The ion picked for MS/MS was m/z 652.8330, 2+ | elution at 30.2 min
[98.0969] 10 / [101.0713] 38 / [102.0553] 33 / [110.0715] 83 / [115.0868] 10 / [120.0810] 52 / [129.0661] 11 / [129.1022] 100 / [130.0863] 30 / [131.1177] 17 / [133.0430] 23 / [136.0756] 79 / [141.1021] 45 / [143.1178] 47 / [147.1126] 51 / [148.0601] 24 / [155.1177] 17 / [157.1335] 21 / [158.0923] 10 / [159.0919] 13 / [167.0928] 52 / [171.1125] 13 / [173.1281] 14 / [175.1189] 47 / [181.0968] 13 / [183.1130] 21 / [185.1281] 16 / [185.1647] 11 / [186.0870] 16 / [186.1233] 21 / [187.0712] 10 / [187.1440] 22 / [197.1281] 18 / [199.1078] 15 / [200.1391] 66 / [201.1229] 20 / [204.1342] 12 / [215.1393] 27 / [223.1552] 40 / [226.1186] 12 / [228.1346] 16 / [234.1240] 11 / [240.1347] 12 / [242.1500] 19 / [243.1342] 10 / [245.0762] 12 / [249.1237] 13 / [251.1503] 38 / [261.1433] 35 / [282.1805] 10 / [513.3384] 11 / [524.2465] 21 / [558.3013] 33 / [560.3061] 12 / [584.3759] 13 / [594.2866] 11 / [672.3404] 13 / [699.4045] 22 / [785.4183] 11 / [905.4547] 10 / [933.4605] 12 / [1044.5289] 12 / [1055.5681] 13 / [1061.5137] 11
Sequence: (cam)-KITIADC(cam)GQLE
ID confidence: speculative
Measured neutral mass: 1303.651 Da
Fragment assignments: 148.0601 = y1; 261.1433 = y2; 186.1233 = b1; 513.3384 = b4; 584.3759 = b5; 699.4045 = b6; 243.1342 = y2-H2O; 282.1805 = b2-NH3; 101.0713 = immonium Q; 102.0553 = immonium E; 133.0430 = immonium C(cam)

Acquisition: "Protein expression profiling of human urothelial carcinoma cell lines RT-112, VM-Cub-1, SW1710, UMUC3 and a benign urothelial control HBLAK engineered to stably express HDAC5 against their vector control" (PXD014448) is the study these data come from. The sample under study is from Homo sapiens. Recorded for this sample: strain: SW1710; material: cultured cells; genotype: empty vector control; health: urothelial carcinoma; medium: DMEM GlutaMAX with 10% fetal calf serum. Protease for the digest: trypsin. Recorded with HCD fragmentation (instrument: Q Exactive).